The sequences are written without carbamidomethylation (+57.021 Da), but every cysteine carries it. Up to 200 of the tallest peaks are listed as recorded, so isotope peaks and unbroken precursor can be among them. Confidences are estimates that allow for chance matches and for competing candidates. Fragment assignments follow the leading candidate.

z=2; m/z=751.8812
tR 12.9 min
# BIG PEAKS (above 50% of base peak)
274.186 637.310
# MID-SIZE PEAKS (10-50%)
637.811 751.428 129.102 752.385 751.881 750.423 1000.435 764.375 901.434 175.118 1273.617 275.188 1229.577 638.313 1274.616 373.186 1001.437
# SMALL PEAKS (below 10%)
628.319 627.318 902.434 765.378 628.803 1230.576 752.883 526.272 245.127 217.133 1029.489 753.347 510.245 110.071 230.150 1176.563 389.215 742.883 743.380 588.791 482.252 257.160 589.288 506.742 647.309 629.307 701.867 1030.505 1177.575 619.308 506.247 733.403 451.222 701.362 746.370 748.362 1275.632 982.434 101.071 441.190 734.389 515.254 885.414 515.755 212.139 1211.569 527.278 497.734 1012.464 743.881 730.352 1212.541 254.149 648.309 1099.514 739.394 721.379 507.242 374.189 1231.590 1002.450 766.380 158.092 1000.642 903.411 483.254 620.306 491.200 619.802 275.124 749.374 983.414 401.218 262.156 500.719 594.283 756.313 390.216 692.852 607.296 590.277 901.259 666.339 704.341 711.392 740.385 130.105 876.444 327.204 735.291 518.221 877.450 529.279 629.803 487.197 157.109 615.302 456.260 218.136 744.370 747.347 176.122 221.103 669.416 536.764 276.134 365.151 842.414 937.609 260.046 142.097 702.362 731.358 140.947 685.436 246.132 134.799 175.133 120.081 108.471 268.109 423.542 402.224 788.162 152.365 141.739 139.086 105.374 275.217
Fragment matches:
y1 +R: 175.12
y2 +V: 274.19
y3 +D: 389.22
y4 +H: 526.27
y5 +T: 627.32
y6 +H: 764.38
y7 +H: 901.43
y7^2: 451.22
y8 +Q: 1029.49
y8^2: 515.25
y9 +F: 1176.56
y9^2: 588.79
y10 +P: 1273.62
y10^2: 637.31
y11^2 +K: 701.36
b2 +TK: 230.15
b3 +P: 327.20
b6 +FQH: 739.39
b7 +H: 876.44
b10 +THD: 1229.58
b10^2: 615.30
y1-H2O: 157.11
y1-NH3: 158.09
y2-NH3: 257.16
y6-H2O: 746.37
y6-NH3: 747.35
y8-NH3: 1012.46
y8-H2O^2: 506.25
y8-NH3^2: 506.74
y10-NH3^2: 628.80
y11-NH3^2: 692.85
b2-H2O: 212.14
b4-H2O: 456.26
b6-H2O: 721.38
b10-H2O: 1211.57
b10-NH3: 1212.54
a6: 711.39
parent-H2O^2: 742.88
parent^2: 751.88
int. PF-CO: 217.13
int. PF: 245.13
int. HH: 275.12
int. FQ: 276.13
int. PFQ: 373.19
int. HTHD: 491.20
int. PFQH: 510.25
Imm-Q: 101.07
Imm-H: 110.07
Imm-F: 120.08
y1+i: 176.12
int. PF-CO+i: 218.14
int. PF+i: 246.13
y2+i: 275.19
int. PFQ+i: 374.19
y3+i: 390.22
y8-NH3^2+i: 507.24
y8^2+i: 515.76
y4+i: 527.28
y9^2+i: 589.29
y10-NH3^2+i: 629.31
y10-NH3^2+2i: 629.80
y10^2+i: 637.81
y10^2+2i: 638.31
y11^2+i: 701.87
parent-H2O^2+i: 743.38
parent-H2O^2+2i: 743.88
parent^2+i: 752.39
parent^2+2i: 752.88
y6+i: 765.38
y6+2i: 766.38
b7+i: 877.45
y7+i: 902.43
y9+i: 1177.58
b10+i: 1230.58
b10+2i: 1231.59
y10+i: 1274.62
Proposed sequence: TKPFQHHTHDVR (99%)
Chemical formula: C66H99N23O18
Theoretical neutral mass: 1501.7538 Da
Error: -4.0 ppm
Cleavages seen: 11 of 11
Protein match: U3 small nucleolar RNA-associated protein 4 homolog (UTP4, Q969X6)
Protein positions: 280-291
Neutral mass: 1501.748 Da
Order not fixed by the main ion series: none

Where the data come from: Organism(s): Homo sapiens. Conditions of this sample: run type: fraction series; strain: MHCC97H; material: cells; health: hepatocellular carcinoma; method: Q Exactive, data-dependent LC-MS/MS. Fragmented by HCD.